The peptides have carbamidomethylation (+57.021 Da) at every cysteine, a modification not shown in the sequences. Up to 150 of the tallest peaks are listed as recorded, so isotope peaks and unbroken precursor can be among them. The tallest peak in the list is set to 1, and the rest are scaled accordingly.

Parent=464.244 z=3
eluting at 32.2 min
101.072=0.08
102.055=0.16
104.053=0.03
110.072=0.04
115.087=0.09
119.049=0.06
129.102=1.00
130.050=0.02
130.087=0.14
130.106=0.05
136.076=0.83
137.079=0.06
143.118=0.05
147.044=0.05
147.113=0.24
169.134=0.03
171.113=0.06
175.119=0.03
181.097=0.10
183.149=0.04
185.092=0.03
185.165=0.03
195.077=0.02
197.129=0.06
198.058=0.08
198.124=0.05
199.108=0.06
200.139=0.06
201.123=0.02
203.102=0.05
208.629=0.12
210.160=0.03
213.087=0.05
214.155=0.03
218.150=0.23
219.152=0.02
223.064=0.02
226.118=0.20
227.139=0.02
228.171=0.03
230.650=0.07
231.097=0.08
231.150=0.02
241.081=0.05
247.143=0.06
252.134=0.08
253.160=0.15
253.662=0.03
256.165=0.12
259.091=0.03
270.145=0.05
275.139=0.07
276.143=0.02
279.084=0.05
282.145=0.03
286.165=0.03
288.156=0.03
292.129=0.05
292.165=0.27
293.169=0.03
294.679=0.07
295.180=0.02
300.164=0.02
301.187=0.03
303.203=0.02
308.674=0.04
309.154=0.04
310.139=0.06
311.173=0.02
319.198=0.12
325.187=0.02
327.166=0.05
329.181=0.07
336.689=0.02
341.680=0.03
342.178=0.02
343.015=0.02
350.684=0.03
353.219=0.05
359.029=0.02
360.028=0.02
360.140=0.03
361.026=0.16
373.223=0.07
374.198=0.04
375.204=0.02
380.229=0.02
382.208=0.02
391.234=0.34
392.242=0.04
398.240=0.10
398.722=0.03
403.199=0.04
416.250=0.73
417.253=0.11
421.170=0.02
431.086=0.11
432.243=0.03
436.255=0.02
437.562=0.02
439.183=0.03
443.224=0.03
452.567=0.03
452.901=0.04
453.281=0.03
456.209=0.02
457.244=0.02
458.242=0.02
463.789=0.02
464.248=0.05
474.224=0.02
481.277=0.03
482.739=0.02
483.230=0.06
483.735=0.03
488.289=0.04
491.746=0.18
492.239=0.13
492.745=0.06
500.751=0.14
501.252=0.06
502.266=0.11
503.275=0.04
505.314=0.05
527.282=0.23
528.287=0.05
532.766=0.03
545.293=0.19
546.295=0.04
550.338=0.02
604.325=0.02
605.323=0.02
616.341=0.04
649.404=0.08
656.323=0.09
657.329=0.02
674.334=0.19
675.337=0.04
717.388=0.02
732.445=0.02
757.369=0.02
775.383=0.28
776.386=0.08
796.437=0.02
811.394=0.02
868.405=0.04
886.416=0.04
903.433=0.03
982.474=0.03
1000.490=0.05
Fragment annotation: 147.113 y1 | 218.150 y2 | 319.198 y3 | 416.250 y4 | 208.629 y4 2+ | 545.293 y5 | 674.334 y6 | 775.383 y7 | 903.433 y8 | 1000.490 y9 | 500.751 y9 2+ | 292.165 b2 | 391.234 b3 | 488.289 b4 | 616.341 b5 | 308.674 b5 2+ | 717.388 b6 | 129.102 y1-H2O | 130.087 y1-NH3 | 200.139 y2-H2O | 201.123 y2-NH3 | 301.187 y3-H2O | 398.240 y4-H2O | 527.282 y5-H2O | 656.323 y6-H2O | 757.369 y7-H2O | 886.416 y8-NH3 | 443.224 y8-H2O 2+ | 491.746 y9-H2O 2+ | 492.239 y9-NH3 2+ | 275.139 b2-NH3 | 373.223 b3-H2O | 300.164 b5-NH3 2+ | 350.684 b6-NH3 2+ | 458.242 prec-H2O 3+ | 464.248 prec 3+ | 169.134 int. VP-CO | 171.113 int. PT-CO | 181.097 int. PT-H2O | 197.129 int. VP | 198.124 int. PQ-CO | 199.108 int. PT | 203.102 int. TE-CO | 213.087 int. TE-H2O | 226.118 int. PQ | 228.171 int. KV | 231.097 int. TE | 241.081 int. EE-H2O | 252.134 int. PTA-H2O | 259.091 int. EE | 270.145 int. PTA | 309.154 int. PQT-H2O | 325.187 int. VPQ | 327.166 int. PQT | 360.140 int. TEE | 453.281 int. KVPQ | 456.209 int. PQTE | 101.072 immonium Q | 102.055 immonium E | 136.076 immonium Y | 130.106 y1-H2O isotope | 137.079 immonium Y isotope | 219.152 y2 isotope | 276.143 b2-NH3 isotope | 293.169 b2 isotope | 417.253 y4 isotope | 492.745 y9-NH3 2+ isotope | 501.252 y9 2+ isotope | 528.287 y5-H2O isotope | 546.295 y5 isotope | 657.329 y6-H2O isotope | 675.337 y6 isotope | 776.386 y7 isotope
Possible identities:
* YKVPQTEEPTAK (99%)
Mods: none | Calculated monoisotopic mass: 1389.7140 Da | Intensity explained: 73% | Backbone bonds with an ion: 10 of 11 | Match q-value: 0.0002 | Protein: LINE-1 type transposase domain-containing protein 1 (L1td1, Q587J6) | Residues: 512-523 | Precursor neutral mass: 1389.710 Da

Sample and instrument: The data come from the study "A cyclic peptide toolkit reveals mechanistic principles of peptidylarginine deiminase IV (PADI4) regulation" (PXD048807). The sample analysed here came from Mus musculus. Experimental condition: strain: E14 mouse embryonic stem cells; material: cell lysate; genotype: stable expression of human PADI4; extract: cyclic peptide pull-down. The protease used was trypsin. Instrument used: Q Exactive. Fragmentation used: HCD.